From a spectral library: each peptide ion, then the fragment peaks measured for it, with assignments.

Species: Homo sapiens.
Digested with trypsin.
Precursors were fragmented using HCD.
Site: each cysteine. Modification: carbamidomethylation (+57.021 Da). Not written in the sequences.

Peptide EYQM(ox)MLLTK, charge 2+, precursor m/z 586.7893
110.072	18	?
120.081	38	?
129.103	54	y1-H2O
130.087	31	y1-NH3
136.076	82	imm(Y)
147.113	62	y1
157.134	10	?
175.119	28	?
185.129	9	?
191.118	10	?
201.124	25	?
215.140	13	int(LT)
230.149	16	y2-H2O
247.108	100	?
248.161	83	y2
259.074	12	?
265.119	67	a2
275.103	28	b2-H2O
284.009	9	?
288.203	10	?
292.129	14	int(YQ)
361.245	57	y3
390.117	17	?
392.170	12	int(M(ox)ML)
403.162	50	b3-H2O
474.329	27	y4
503.200	9	?
531.291	12	?
533.169	13	?
550.198	61	b4-H2O
558.365	12	?
605.370	37	y5
688.408	23	y6-CH4SO
752.406	32	y6
799.440	18	?
816.472	15	?
863.439	17	y7-NH3
880.468	16	y7
881.458	9	?
943.555	9	?
Certainty: 99%